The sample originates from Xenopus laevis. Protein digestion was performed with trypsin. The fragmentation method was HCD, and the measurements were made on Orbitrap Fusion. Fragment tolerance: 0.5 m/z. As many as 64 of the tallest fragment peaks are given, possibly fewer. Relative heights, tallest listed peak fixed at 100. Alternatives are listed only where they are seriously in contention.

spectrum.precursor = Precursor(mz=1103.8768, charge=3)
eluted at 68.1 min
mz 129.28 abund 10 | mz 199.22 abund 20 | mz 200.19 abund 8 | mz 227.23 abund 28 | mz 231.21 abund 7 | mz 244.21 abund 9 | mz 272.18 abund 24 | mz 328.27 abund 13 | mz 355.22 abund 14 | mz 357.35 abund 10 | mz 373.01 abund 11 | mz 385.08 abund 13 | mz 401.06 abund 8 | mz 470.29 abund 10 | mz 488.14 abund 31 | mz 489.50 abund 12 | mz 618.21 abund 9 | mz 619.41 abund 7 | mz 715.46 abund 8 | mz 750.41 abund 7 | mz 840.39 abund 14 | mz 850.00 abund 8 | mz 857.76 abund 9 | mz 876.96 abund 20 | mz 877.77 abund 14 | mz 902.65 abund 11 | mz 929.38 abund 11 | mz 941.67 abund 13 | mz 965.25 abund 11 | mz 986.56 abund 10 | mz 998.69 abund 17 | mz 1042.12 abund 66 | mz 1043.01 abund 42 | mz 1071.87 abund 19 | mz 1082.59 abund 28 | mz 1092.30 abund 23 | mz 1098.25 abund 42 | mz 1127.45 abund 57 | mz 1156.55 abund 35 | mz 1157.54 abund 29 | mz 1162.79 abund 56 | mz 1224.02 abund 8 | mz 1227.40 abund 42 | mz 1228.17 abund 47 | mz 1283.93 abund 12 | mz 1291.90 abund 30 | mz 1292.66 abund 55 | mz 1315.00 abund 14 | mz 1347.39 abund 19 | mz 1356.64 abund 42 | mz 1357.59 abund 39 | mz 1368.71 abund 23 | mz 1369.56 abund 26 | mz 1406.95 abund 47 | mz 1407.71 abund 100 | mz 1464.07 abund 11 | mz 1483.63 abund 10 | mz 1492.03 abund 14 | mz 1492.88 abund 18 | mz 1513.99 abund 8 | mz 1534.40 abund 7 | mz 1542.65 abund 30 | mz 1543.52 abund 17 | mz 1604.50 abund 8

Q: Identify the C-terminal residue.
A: Arginine, R.

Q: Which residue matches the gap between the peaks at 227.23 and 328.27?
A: The peaks are 101.04 apart, matching threonine (T) with residue mass 101.05.

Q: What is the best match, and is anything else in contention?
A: LLTGLTEEEAAVSGGEIRDPDAPSIGQDGGQAR
Match confidence: very strong, 99%
Alternative assignments: nothing close

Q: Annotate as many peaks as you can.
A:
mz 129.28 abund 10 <unknown> | mz 199.22 abund 20 <a2> | mz 200.19 abund 8 <unknown> | mz 227.23 abund 28 <b2> | mz 231.21 abund 7 <unknown> | mz 244.21 abund 9 <unknown> | mz 272.18 abund 24 <unknown> | mz 328.27 abund 13 <b3> | mz 355.22 abund 14 <unknown> | mz 357.35 abund 10 <unknown> | mz 373.01 abund 11 <unknown> | mz 385.08 abund 13 <b4> | mz 401.06 abund 8 <unknown> | mz 470.29 abund 10 <y5-H2O or a5> | mz 488.14 abund 31 <y5> | mz 489.50 abund 12 <unknown> | mz 618.21 abund 9 <unknown> | mz 619.41 abund 7 <unknown> | mz 715.46 abund 8 <unknown> | mz 750.41 abund 7 <unknown> | mz 840.39 abund 14 <unknown> | mz 850.00 abund 8 <unknown> | mz 857.76 abund 9 <unknown> | mz 876.96 abund 20 <y17^2> | mz 877.77 abund 14 <unknown> | mz 902.65 abund 11 <unknown> | mz 929.38 abund 11 <unknown> | mz 941.67 abund 13 <y18^2> | mz 965.25 abund 11 <unknown> | mz 986.56 abund 10 <b9> | mz 998.69 abund 17 <y20^2> | mz 1042.12 abund 66 <y21^2> | mz 1043.01 abund 42 <unknown> | mz 1071.87 abund 19 <unknown> | mz 1082.59 abund 28 <y22-H2O^2> | mz 1092.30 abund 23 <unknown> | mz 1098.25 abund 42 <parent-H2O^3> | mz 1127.45 abund 57 <y23^2> | mz 1156.55 abund 35 <y12> | mz 1157.54 abund 29 <y12 M+1> | mz 1162.79 abund 56 <y24^2> | mz 1224.02 abund 8 <unknown> | mz 1227.40 abund 42 <y25^2> | mz 1228.17 abund 47 <unknown> | mz 1283.93 abund 12 <unknown> | mz 1291.90 abund 30 <y26^2> | mz 1292.66 abund 55 <unknown> | mz 1315.00 abund 14 <unknown> | mz 1347.39 abund 19 <unknown> | mz 1356.64 abund 42 <unknown> | mz 1357.59 abund 39 <unknown> | mz 1368.71 abund 23 <y14> | mz 1369.56 abund 26 <unknown> | mz 1406.95 abund 47 <y28^2> | mz 1407.71 abund 100 <unknown> | mz 1464.07 abund 11 <unknown> | mz 1483.63 abund 10 <y15> | mz 1492.03 abund 14 <y30^2> | mz 1492.88 abund 18 <unknown> | mz 1513.99 abund 8 <unknown> | mz 1534.40 abund 7 <unknown> | mz 1542.65 abund 30 <y31^2> | mz 1543.52 abund 17 <unknown> | mz 1604.50 abund 8 <unknown>

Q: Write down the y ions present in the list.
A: y5, y12, y14, y15, y17, y18, y20, y21, y23, y24, y25, y26, y28, y30 and y31.